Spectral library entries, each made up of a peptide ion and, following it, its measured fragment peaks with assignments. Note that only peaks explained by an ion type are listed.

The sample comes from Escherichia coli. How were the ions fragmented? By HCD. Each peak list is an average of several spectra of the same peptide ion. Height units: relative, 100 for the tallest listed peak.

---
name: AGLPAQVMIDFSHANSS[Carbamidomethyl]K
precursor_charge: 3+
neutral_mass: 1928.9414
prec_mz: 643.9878
mz: [147.113,297.156,396.225,563.607,581.778,647.297,696.833,752.343,760.863,787.369,796.380,844.911,934.437,1049.463,1162.550,1293.591,1392.665]
intensity: [32.5,100.0,37.4,39.3,24.5,45.4,31.5,32.2,19.8,25.1,25.9,25.4,28.5,58.6,42.6,51.6,21.8]
assignment: ["y1","internal-PAQ","internal-PAQV","y15 3+","y10 2+","y11 2+","y12 2+","y13-NH3 2+","y13 2+","y7","y14 2+","y15 2+","y8","y9","y10","y11","y12"]
How sure: 99%

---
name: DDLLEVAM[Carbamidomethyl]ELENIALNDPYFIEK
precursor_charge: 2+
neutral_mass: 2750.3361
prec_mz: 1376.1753
mz: [233.130,258.147,261.126,276.157,316.154,344.148,389.242,408.195,457.233,521.278,536.314,586.276,650.324,685.347,756.385,796.430,911.457,1025.506,1138.591,1209.625,1210.611,1211.596,1436.754,1565.805]
intensity: [10.0,10.3,11.1,10.9,6.8,43.9,17.3,17.9,22.3,5.6,20.6,25.9,7.9,12.5,6.5,100.0,11.8,12.9,10.9,20.8,20.9,6.1,6.9,23.6]
assignment: ["internal-PY-CO","y2-H2O","internal-PY","y2","a3","b3","y3","internal-PYF","b4","internal-PYFI","y4","b5","internal-PYFIE","b6","b7","y6","y7","y8","y9","y10","y10 isotope","y10 2nd isotope","y12","y13"]
How sure: 90%
Not ruled out: DDLLEVAME[Carbamidomethyl]LENIALNDPYFIEK (prob. 10%)